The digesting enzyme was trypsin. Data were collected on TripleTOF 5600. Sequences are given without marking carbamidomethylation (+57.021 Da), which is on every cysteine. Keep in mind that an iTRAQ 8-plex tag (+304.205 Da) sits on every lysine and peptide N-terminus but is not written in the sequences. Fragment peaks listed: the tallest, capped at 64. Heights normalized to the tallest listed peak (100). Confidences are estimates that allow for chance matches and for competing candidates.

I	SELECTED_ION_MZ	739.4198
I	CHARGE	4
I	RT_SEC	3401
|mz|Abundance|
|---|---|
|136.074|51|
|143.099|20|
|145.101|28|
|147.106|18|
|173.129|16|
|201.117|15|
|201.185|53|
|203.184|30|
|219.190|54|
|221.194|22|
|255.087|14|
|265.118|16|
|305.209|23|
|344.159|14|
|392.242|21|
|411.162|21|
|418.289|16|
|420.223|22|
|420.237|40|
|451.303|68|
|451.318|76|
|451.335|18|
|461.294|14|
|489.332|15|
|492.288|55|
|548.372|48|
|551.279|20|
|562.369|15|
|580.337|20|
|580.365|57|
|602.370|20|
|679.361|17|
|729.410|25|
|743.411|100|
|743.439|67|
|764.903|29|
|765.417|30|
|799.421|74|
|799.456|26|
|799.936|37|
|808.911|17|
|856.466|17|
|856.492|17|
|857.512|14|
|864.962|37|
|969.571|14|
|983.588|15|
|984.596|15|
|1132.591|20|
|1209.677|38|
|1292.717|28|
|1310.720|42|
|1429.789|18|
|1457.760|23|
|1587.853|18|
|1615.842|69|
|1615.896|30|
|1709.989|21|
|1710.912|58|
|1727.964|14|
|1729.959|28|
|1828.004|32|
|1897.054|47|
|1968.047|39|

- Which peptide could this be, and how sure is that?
  DMKPETFASLVSALLYEK
Posterior probability: 0.99

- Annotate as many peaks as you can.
  136.074 (imm(Y)), 305.209 (whole tag), 392.242 (a1), 420.237 (b1), 451.318 (y1), 492.288 (b3²⁺), 551.279 (b2), 580.365 (y2), 729.410 (b7²⁺), 743.411 (y3), 764.903 (b8²⁺), 799.421 (b9-H2O²⁺), 799.936 (b9-NH3²⁺), 856.466 (b10-NH3²⁺), 856.492 (y4), 864.962 (b10²⁺), 969.571 (y5), 983.588 (b3), 984.596 (b3 iso1), 1209.677 (b5), 1292.717 (b6-H2O), 1310.720 (b6), 1429.789 (a7), 1457.760 (b7), 1587.853 (a9), 1615.842 (b9), 1710.912 (b10-H2O), 1727.964 (y13-H2O), 1828.004 (b11), 1897.054 (b12-H2O), 1968.047 (b13-H2O)

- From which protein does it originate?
  Proteasome subunit beta (Ahy_A05g022541, A0A445D0T6), residues 81 to 98.

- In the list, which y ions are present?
  y1, y2, y3, y4 and y5.

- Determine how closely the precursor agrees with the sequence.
  Calculation gives m/z 739.4223, hence an error of -3.4 ppm.